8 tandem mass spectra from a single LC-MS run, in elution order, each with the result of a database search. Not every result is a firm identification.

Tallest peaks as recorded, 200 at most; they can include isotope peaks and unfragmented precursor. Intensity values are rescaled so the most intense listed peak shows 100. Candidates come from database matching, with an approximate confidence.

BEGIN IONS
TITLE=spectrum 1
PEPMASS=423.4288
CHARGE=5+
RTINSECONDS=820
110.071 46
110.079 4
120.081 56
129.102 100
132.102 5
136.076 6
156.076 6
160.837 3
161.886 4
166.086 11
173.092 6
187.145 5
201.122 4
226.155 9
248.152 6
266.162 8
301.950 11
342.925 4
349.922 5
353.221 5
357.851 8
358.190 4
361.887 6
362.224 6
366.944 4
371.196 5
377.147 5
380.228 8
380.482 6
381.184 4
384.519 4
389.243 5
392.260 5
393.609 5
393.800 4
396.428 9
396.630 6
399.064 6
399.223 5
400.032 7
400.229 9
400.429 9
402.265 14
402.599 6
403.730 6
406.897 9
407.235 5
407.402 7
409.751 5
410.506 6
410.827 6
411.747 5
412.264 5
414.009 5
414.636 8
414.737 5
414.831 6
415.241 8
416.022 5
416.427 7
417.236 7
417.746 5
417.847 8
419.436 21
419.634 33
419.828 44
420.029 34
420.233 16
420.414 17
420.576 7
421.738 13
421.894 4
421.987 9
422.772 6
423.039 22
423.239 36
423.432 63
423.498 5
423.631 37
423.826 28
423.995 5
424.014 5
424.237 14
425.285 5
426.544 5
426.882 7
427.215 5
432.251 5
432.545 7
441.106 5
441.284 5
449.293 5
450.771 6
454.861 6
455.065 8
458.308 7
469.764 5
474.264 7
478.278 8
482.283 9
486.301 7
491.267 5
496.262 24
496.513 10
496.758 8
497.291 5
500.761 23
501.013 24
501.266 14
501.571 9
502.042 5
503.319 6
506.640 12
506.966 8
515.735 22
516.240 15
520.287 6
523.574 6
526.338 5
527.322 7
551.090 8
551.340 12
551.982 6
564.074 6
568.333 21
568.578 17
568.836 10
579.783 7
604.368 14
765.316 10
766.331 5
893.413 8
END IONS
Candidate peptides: {"HKYSGREGDKHTLSKKEL": "90%"}
Peak identities: 132.102 y1, 389.243 y3, 604.368 y5, 409.751 y7++, 478.278 y8++, 361.887 y9+++, 400.229 y10+++, 266.162 b2, 515.735 b9++, 579.783 b10++, 432.545 b11+++, 469.764 y8-NH3++, 248.152 b2-H2O, 419.828 p-H2O^5, 420.029 p-NH3^5, 381.184 internal DKH, 110.071 imm H, 136.076 imm Y, 362.224 y9+++ 13C, 420.233 p-NH3^5 13C, 516.240 b9++ 13C

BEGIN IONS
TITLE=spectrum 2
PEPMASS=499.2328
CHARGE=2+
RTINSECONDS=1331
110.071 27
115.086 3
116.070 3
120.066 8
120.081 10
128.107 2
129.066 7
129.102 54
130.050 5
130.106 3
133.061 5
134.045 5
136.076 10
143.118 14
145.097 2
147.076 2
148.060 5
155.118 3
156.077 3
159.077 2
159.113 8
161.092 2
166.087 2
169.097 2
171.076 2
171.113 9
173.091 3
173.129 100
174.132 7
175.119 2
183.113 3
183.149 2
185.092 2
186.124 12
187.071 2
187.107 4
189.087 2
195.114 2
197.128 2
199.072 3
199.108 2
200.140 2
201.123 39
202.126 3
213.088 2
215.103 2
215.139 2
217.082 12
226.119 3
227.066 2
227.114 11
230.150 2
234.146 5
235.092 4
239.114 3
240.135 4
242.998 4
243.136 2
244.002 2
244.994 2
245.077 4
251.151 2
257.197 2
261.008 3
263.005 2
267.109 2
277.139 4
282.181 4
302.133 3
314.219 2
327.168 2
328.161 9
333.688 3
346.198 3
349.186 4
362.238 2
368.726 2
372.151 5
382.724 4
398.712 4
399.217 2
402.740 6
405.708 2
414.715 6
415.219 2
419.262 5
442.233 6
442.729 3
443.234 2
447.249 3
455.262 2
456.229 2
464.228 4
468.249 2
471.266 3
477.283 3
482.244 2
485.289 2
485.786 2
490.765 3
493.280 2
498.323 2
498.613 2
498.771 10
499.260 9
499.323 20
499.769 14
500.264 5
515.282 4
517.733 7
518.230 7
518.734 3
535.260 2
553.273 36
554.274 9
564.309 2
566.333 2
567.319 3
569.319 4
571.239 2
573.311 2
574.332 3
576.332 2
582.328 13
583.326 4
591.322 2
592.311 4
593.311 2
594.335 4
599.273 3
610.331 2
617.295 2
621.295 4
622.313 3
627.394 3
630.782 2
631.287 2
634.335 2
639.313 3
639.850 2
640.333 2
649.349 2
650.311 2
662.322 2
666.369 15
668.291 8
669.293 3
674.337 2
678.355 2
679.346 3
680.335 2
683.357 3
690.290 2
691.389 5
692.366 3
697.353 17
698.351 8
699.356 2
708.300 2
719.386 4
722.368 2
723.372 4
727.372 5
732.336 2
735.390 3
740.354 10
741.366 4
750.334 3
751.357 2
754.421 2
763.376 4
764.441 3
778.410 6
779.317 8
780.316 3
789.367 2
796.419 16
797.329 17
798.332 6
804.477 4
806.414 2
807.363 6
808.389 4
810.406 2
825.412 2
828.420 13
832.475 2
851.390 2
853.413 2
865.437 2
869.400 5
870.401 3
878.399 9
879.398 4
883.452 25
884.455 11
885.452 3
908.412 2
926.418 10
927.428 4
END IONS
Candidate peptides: {"AGETRFTDT": "90%"}
Peak identities: 120.066 y1, 235.092 y2, 639.313 y5, 740.354 y6, 869.400 y7, 926.418 y8, 129.066 b2, 662.322 b6, 763.376 b7, 878.399 b8, 217.082 y2-H2O, 621.295 y5-H2O, 851.390 y7-H2O, 908.412 y8-H2O, 634.335 a6, 120.081 imm F, 870.401 y7 13C, 879.398 b8 13C, 927.428 y8 13C

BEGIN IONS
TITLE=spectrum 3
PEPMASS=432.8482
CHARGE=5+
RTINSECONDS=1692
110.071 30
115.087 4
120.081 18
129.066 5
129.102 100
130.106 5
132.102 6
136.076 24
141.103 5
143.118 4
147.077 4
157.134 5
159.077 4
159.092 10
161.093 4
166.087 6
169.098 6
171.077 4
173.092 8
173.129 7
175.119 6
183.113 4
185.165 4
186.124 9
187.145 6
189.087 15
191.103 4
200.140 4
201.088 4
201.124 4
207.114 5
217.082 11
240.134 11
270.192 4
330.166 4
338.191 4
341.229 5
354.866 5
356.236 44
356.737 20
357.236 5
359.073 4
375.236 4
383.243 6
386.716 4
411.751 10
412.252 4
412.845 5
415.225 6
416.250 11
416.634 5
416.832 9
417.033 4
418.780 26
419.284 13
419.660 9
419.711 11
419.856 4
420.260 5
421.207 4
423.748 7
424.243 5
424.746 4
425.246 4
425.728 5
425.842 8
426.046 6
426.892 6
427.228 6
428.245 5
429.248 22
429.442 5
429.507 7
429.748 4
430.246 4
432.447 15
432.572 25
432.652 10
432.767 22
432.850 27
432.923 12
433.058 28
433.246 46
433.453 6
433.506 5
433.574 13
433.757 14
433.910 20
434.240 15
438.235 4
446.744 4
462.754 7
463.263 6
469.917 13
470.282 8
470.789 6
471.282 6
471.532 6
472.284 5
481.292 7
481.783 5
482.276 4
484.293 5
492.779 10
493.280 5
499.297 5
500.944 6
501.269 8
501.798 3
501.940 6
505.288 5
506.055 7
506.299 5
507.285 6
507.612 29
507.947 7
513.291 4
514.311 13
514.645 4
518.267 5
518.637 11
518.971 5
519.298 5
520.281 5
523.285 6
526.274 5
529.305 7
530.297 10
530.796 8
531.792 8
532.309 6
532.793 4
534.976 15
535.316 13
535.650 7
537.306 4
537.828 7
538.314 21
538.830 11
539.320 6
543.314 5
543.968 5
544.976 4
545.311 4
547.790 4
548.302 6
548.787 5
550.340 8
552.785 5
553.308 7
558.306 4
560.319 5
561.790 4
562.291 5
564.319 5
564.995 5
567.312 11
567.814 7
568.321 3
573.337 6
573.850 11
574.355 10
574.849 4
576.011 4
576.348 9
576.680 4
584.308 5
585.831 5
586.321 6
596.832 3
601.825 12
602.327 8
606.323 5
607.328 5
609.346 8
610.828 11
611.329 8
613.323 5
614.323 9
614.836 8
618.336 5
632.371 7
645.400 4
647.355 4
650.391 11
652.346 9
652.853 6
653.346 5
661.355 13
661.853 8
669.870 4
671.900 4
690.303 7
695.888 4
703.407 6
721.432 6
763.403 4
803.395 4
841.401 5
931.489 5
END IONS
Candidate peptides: {"RLAEHERVAASTQPLGRIR": "95%"}
Peak identities: 175.119 y1, 356.236 y6++, 420.260 y7++, 514.311 y9++, 518.637 y14+++, 564.319 y15+++, 270.192 b2, 341.229 b3, 446.744 b7++, 531.792 b9++, 354.866 b9+++, 567.312 b10++, 610.828 b11++, 661.355 b12++, 484.293 y4-NH3, 411.751 y7-NH3++, 576.348 y11-H2O++, 438.235 b7-NH3++, 523.285 b9-NH3++, 558.306 b10-H2O++, 601.825 b11-H2O++, 652.346 b12-H2O++, 429.248 p-H2O^5, 429.442 p-NH3^5, 432.850 p^5, 110.071 imm H, 356.737 y6++ 13C, 357.236 y6++ 13C2, 412.252 y7-NH3++ 13C, 518.971 y14+++ 13C, 567.814 b10++ 13C, 568.321 b10++ 13C2, 602.327 b11-H2O++ 13C, 611.329 b11++ 13C, 652.853 b12-H2O++ 13C, 661.853 b12++ 13C

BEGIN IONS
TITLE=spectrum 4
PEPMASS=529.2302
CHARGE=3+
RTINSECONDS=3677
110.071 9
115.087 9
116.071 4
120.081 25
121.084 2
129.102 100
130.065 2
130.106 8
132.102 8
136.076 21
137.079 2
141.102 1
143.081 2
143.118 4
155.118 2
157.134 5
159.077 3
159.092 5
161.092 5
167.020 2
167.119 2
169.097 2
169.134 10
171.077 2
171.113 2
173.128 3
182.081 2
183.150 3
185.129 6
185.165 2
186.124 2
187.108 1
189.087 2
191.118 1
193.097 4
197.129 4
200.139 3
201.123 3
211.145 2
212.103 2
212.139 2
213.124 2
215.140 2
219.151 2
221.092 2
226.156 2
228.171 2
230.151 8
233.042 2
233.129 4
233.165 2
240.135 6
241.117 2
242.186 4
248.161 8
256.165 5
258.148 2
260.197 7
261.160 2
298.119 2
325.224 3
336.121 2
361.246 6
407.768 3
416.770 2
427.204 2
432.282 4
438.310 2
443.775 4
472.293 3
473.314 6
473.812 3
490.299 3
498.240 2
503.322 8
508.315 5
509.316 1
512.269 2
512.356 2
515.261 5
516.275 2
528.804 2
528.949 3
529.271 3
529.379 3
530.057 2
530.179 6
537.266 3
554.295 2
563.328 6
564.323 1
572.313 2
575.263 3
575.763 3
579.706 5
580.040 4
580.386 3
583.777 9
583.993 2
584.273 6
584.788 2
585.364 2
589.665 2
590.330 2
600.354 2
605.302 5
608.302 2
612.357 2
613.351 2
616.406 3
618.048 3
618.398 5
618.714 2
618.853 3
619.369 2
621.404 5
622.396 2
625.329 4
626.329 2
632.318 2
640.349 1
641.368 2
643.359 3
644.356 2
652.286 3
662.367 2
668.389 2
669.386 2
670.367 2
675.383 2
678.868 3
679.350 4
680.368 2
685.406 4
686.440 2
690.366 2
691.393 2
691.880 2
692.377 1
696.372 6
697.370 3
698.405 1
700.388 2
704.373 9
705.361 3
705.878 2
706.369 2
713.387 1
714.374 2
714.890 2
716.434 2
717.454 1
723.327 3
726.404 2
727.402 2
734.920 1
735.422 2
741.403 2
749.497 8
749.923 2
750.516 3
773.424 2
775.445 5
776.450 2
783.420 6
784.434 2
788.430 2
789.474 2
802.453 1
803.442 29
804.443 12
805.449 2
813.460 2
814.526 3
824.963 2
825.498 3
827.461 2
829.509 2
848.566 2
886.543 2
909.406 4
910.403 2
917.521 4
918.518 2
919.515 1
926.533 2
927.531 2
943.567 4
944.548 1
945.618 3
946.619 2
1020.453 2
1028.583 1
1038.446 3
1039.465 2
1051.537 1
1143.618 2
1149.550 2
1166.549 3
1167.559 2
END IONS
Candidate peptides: no confident match
A peptide near this m/z would explain some peaks: KEWAKSTGYDPVKLFTKL [z=4] - 132.102 y1, 260.197 y2, 361.246 y3, 508.315 y4, 515.261 b4, 643.359 b5, 848.566 y7, 945.618 y8, 1166.549 b10

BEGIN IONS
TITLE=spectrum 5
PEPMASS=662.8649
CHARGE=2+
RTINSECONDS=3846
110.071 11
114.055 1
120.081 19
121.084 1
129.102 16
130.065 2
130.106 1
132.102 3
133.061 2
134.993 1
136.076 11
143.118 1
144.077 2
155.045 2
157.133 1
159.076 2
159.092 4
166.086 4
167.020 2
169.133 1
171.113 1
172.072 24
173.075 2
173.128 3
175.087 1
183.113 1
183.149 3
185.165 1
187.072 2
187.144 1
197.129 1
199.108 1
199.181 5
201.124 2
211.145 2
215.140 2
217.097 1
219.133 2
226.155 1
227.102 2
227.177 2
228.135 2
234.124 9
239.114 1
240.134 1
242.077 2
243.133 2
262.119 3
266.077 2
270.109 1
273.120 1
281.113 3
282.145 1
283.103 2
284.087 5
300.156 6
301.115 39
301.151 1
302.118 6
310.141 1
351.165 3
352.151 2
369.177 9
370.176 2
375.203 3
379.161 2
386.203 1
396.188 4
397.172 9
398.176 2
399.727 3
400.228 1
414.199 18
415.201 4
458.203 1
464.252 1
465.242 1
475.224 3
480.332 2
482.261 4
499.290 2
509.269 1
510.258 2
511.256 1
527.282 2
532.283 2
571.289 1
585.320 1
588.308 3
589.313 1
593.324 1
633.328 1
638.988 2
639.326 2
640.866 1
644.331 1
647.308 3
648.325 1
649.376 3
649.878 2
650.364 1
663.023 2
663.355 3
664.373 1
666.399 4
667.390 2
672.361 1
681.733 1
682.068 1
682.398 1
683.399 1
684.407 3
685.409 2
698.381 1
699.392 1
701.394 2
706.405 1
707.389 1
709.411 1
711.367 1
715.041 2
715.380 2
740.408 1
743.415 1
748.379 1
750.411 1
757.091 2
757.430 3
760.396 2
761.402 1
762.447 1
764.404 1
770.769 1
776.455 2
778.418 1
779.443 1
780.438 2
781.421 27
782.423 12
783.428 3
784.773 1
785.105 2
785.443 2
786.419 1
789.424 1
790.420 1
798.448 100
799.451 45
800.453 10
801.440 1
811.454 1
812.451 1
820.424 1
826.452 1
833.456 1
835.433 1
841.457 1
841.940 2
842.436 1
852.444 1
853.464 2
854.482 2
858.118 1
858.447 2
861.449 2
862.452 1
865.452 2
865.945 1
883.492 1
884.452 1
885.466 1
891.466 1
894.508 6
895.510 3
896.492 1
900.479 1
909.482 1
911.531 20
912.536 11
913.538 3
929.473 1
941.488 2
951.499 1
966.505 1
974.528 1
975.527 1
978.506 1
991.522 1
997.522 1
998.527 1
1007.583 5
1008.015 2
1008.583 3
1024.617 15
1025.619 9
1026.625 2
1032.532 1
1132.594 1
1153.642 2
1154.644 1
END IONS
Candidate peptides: {"NGELLPILRGEN": "99%"}
Peak identities: 133.061 y1, 475.224 y4, 588.308 y5, 701.394 y6, 798.448 y7, 399.727 y7++, 911.531 y8, 1024.617 y9, 172.072 b2, 301.115 b3, 414.199 b4, 527.282 b5, 458.203 y4-NH3, 571.289 y5-NH3, 780.438 y7-H2O, 781.421 y7-NH3, 894.508 y8-NH3, 1007.583 y9-NH3, 155.045 b2-NH3, 283.103 b3-H2O, 284.087 b3-NH3, 396.188 b4-H2O, 397.172 b4-NH3, 509.269 b5-H2O, 510.258 b5-NH3, 144.077 a2, 273.120 a3, 386.203 a4, 499.290 a5, 159.076 internal GE-CO, 183.149 internal LP-CO, 187.072 internal GE, 199.181 internal LL-CO, 211.145 internal LP, 215.140 internal EL-CO, 227.177 internal LL, 243.133 internal EL, 282.145 internal GEL-H2O, 300.156 internal GEL, 480.332 internal PILR, 173.075 b2 13C, 302.118 b3 13C, 398.176 b4-NH3 13C, 400.228 y7++ 13C, 415.201 b4 13C, 589.313 y5 13C, 782.423 y7-NH3 13C, 783.428 y7-NH3 13C2, 799.451 y7 13C, 800.453 y7 13C2, 895.510 y8-NH3 13C, 912.536 y8 13C, 913.538 y8 13C2, 1008.583 y9-NH3 13C, 1025.619 y9 13C, 1026.625 y9 13C2

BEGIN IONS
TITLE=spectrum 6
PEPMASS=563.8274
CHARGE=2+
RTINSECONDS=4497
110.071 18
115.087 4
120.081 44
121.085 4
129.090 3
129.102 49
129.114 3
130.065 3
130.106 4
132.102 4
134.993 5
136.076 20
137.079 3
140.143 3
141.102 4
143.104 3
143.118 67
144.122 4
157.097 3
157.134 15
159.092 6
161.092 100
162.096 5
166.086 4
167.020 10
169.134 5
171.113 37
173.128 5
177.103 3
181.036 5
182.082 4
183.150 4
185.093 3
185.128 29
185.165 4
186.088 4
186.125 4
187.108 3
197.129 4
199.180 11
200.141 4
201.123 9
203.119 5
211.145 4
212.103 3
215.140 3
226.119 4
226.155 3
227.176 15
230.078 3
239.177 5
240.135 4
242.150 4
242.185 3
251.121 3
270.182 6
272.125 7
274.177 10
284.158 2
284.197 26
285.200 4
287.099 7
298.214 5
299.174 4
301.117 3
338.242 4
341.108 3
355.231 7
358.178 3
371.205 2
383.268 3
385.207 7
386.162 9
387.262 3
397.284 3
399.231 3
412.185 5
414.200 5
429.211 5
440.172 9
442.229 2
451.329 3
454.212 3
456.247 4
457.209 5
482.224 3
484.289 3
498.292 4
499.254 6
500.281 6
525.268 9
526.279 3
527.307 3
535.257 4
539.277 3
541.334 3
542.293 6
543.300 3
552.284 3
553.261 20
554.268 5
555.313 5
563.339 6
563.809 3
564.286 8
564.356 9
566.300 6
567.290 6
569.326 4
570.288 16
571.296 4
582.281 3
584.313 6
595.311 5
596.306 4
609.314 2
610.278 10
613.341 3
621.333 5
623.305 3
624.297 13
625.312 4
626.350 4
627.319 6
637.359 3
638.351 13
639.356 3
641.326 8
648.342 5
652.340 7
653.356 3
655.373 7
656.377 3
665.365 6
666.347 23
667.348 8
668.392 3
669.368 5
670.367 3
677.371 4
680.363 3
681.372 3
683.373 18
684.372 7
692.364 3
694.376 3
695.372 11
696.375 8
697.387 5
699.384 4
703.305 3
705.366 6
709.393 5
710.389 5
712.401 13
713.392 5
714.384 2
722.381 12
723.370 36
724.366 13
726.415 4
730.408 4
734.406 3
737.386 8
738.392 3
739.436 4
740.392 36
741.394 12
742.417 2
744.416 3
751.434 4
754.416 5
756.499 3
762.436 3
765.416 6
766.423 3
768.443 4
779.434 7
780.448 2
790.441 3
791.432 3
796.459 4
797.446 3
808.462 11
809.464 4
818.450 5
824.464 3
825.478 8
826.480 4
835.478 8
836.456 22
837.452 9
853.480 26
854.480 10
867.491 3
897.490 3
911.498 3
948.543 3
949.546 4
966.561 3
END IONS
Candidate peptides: {"GILANDGVLLAA": "99%"}
Peak identities: 161.092 y2, 274.177 y3, 387.262 y4, 171.113 b2, 284.197 b3, 355.231 b4, 641.326 b7, 740.392 b8, 853.480 b9, 966.561 b10, 754.416 y8-H2O, 566.300 b6-H2O, 624.297 b7-NH3, 722.381 b8-H2O, 723.370 b8-NH3, 835.478 b9-H2O, 836.456 b9-NH3, 948.543 b10-H2O, 949.546 b10-NH3, 143.118 a2, 712.401 a8, 825.478 a9, 555.313 p-NH3++, 270.182 internal GVL, 272.125 internal DGV, 287.099 internal NDG, 298.214 internal ILA, 299.174 internal LAN, 383.268 internal GVLL, 385.207 internal DGVL, 397.284 internal VLLA, 414.200 internal LAND, 144.122 a2 13C, 162.096 y2 13C, 285.200 b3 13C, 741.394 b8 13C, 826.480 a9 13C, 837.452 b9-NH3 13C, 854.480 b9 13C

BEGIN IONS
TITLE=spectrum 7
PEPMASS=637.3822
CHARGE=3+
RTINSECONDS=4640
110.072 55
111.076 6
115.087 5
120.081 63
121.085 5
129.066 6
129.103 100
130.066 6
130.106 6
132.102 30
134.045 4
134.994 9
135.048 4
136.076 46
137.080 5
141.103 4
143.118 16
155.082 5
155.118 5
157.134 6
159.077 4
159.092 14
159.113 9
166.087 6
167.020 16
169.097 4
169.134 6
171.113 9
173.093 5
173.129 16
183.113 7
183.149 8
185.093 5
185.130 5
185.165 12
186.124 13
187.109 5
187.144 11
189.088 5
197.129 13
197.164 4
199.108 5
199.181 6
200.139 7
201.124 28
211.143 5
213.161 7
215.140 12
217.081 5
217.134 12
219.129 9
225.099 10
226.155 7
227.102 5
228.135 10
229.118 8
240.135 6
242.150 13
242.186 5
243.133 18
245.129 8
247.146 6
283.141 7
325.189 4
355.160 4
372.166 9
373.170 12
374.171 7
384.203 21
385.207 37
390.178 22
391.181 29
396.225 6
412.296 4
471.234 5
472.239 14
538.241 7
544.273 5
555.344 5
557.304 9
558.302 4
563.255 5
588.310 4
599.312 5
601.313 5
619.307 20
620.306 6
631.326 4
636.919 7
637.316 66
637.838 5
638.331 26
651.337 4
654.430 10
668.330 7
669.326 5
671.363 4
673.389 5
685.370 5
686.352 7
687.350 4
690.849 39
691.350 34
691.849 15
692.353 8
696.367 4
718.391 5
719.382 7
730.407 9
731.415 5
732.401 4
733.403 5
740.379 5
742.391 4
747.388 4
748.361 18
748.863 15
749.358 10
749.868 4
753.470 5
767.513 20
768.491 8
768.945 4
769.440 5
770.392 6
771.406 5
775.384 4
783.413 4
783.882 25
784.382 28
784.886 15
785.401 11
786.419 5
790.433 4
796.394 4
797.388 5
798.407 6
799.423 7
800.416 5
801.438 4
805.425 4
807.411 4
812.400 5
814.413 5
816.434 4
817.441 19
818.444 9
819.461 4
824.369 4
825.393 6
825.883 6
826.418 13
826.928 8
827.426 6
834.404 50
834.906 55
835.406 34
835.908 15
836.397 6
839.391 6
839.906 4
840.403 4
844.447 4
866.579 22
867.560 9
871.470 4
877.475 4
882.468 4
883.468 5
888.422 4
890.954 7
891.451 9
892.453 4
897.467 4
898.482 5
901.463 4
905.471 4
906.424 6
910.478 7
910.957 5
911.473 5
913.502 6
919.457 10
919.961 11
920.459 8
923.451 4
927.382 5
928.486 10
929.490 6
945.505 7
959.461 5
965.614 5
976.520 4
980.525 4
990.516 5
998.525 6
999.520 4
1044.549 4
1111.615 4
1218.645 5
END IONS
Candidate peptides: {"VIKALLEVVQSGGKNIEL": "90%"}
Peak identities: 132.102 y1, 673.389 y6, 730.407 y7, 817.441 y8, 945.505 y9, 213.161 b2, 412.296 b4, 767.513 b7, 866.579 b8, 243.133 y2-H2O, 799.423 y8-H2O, 800.416 y8-NH3, 928.486 y9-NH3, 185.165 a2, 731.415 y7 13C, 818.444 y8 13C, 929.490 y9-NH3 13C

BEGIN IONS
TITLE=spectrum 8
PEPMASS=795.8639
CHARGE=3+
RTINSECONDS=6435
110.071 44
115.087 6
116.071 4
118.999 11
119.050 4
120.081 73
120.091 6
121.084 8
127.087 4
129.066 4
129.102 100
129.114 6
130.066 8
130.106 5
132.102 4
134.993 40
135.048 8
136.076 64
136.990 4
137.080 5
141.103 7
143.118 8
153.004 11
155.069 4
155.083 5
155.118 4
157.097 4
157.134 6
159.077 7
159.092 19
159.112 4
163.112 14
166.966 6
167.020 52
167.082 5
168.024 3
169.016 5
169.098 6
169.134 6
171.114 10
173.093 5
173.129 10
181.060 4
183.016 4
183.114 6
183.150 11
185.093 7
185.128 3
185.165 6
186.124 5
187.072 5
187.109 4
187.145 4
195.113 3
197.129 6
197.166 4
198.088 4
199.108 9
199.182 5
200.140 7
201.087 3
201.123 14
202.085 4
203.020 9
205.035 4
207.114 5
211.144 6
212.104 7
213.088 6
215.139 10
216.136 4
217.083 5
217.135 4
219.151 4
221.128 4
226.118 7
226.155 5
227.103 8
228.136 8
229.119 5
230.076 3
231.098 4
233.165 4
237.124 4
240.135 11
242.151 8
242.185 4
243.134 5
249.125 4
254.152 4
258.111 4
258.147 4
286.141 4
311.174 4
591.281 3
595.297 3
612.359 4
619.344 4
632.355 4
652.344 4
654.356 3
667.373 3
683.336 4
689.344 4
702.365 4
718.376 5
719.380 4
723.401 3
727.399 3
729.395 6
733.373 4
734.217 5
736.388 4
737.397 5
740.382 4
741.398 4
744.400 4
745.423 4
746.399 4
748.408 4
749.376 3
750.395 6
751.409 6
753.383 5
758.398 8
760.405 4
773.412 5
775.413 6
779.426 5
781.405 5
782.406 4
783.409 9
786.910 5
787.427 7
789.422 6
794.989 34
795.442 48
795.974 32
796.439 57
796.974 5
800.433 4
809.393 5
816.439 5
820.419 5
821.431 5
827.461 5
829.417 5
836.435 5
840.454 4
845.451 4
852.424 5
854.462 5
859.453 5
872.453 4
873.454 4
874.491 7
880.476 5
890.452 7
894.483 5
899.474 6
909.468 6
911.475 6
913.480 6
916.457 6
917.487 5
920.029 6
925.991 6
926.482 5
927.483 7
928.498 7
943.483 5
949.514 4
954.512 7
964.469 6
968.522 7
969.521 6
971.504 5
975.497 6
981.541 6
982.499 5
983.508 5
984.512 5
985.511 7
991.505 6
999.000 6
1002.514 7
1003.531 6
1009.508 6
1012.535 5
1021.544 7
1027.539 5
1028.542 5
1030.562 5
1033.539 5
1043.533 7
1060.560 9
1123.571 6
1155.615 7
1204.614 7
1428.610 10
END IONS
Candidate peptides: unknown

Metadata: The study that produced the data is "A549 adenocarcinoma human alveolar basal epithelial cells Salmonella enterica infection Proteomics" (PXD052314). The study covers Escherichia coli and Homo sapiens. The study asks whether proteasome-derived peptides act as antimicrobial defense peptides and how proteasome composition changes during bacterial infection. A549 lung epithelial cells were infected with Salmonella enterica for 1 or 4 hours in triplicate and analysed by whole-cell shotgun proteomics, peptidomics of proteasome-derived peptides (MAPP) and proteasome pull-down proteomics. Recorded for this sample: strain: A549; material: cells. Digestion protocol: none (no protease). Spectra from Orbitrap Exploris 480, fragmentation method HCD.